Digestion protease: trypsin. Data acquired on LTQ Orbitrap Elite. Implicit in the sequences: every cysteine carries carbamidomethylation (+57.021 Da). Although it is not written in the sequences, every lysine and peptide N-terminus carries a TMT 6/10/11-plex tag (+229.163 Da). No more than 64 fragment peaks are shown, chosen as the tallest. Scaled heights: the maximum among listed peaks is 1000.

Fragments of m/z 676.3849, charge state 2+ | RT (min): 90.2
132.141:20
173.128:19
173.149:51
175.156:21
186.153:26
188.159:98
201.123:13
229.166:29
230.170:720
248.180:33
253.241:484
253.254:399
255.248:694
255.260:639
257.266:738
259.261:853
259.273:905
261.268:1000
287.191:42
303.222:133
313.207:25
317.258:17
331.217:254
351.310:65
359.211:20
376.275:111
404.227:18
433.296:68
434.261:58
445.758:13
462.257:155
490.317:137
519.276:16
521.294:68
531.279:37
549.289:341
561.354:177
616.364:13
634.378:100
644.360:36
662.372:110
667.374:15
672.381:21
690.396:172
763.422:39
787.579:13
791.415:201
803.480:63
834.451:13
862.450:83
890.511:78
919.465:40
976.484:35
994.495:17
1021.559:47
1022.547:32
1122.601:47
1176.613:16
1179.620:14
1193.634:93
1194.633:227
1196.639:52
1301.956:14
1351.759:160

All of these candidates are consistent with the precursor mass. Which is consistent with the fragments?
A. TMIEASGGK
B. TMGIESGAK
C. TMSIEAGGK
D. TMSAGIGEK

The peptide is TMSIEAGGK (C). Matched b and y ions stand at 11 for A, 8 for B, 16 for C and 9 for D.

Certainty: 99%
Marked peaks: whole tag = 230.170, b3 = 549.289, b1 = 331.217, b5 = 791.415, y4 = 561.354, y5 = 690.396, p = 1351.759, b2 = 462.257, y3 = 490.317, a1 = 303.222, y1 = 376.275, b4 = 662.372, a4 = 634.378, b6 = 862.450, y7 = 890.511, a3 = 521.294, y2 = 433.296, y6 = 803.480, a2 = 434.261, y8 = 1021.559, b7 = 919.465, a5 = 763.422, b3-H2O = 531.279, b4-H2O = 644.360, y5-H2O = 672.381, p-H2O++ = 667.374, y7++ = 445.758, a6 = 834.451